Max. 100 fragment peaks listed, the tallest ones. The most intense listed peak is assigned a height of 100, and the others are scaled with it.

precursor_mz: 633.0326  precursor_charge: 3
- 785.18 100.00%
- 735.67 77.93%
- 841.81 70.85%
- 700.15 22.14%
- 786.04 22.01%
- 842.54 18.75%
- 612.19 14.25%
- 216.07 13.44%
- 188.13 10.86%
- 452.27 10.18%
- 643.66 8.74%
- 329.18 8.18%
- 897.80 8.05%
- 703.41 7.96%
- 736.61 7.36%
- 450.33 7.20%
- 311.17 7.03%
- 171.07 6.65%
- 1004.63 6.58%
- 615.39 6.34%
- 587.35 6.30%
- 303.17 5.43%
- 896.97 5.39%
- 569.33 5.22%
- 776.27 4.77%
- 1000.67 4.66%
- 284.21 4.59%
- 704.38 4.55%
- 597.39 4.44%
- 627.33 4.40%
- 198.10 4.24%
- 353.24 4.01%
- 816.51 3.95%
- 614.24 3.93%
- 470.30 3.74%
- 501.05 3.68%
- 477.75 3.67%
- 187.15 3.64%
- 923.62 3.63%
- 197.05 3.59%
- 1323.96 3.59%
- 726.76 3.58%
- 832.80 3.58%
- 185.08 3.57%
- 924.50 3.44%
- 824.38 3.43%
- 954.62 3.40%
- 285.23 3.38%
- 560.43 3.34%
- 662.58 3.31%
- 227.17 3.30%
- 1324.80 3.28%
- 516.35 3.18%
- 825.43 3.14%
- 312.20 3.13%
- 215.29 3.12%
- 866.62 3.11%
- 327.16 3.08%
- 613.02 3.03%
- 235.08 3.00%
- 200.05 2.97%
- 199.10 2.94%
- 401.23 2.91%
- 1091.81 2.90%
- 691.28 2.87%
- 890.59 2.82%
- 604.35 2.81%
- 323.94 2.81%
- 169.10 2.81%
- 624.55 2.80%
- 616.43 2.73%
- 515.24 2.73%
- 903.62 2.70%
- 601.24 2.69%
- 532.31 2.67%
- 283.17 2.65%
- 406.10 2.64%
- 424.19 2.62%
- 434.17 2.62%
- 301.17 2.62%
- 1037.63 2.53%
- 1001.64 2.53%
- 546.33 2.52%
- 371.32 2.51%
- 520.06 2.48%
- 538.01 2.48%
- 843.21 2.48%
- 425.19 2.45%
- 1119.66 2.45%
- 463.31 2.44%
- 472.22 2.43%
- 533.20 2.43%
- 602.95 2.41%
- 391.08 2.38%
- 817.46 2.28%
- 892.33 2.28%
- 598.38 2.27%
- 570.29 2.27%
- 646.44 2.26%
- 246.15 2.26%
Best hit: NTLVALREPSLGPVFGVK
Match probability: 99%
Mods: none
Formula: C87H145N23O24
Theoretical neutral mass: 1896.0833 Da
Precursor mass error: -3.9 ppm
Intensity explained: 57%
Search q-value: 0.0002
Observed mass: 1896.076 Da
Stretches of unproven order: N1-T2, R7-E8, P13-V14, V17-K18
Labelled peaks:
188.13	a2
198.10	b2-H2O
216.07	b2
246.15	y2
301.17	a3
303.17	y3
311.17	b3-H2O
329.18	b3
450.33	y4
452.27	y9 2+
612.19	b6
613.02	b6 isotope
643.66	y12 2+
646.44	y6
700.15	y13 2+
703.41	y7
704.38	y7 isotope
735.67	y14 2+
785.18	y15 2+
816.51	y8
841.81	y16 2+
903.62	y9
1000.67	y10
1001.64	y10 isotope

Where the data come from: Recorded for this sample: organism: enrichment culture (Acetobacterium wieringae and Comamonas sp.); material: cells; medium: H2/bicarbonate minimal medium; treatment: no isoprene; time: 10 days. Enzymatic digestion was performed using trypsin. Measured on Orbitrap Fusion Lumos (HCD). Fragment masses are of low resolution, good to about 0.5 m/z.